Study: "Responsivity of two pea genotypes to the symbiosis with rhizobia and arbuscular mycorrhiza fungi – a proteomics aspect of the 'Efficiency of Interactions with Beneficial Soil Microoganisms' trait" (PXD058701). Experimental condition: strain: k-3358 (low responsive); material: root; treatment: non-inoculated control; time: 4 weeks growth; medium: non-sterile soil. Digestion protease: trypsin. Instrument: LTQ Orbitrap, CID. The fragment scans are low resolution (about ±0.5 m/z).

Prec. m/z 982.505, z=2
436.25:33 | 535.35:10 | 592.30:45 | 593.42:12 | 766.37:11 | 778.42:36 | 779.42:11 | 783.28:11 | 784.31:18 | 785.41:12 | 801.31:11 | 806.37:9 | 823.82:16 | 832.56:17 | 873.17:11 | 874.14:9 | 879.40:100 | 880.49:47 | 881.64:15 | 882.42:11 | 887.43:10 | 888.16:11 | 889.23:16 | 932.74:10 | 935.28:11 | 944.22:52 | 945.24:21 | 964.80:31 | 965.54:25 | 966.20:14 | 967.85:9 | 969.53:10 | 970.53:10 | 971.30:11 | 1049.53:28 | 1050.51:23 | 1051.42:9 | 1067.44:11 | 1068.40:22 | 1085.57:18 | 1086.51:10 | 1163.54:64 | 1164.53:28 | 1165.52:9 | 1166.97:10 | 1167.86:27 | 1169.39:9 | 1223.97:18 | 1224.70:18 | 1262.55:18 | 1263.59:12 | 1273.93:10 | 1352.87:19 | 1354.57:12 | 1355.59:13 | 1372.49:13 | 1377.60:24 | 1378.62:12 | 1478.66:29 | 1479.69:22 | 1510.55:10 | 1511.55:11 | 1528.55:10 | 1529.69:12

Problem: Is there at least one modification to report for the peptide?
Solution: No.

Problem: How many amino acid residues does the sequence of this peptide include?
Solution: Peptide length = 19 residues.

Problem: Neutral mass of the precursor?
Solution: Mass (neutral) 1962.995 Da, computed as (m/z − 1.00728) × 2.

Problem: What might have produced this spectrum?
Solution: SNVGQTDVNAVTWGVFAAK, probability 0.90

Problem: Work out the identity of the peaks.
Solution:
y4 436.25
y5 535.35
y6 592.30
y6 isotope 593.42
y7 778.42
y7 isotope 779.42
b8-H2O 783.28
b8-NH3 784.31
b8 801.31
y16++ 832.56
y8 879.40
y8 isotope 880.49
y10 1049.53
y10 isotope 1050.51
b11-H2O 1067.44
b11-NH3 1068.40
b11 1085.57
b11 isotope 1086.51
y11 1163.54
y11 isotope 1164.53
y12 1262.55
y12 isotope 1263.59
b13-H2O 1354.57
b13-NH3 1355.59
b13 1372.49
y13 1377.60
y13 isotope 1378.62
y14 1478.66
y14 isotope 1479.69
b15 1528.55
b15 isotope 1529.69

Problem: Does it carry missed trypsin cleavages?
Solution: None were missed.

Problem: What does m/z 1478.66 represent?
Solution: m/z 1478.66 corresponds to y14, i.e. the last 14 residues (TDVNAVTWGVFAAK), charge 1+.

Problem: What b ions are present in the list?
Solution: b8, b11, b13 and b15.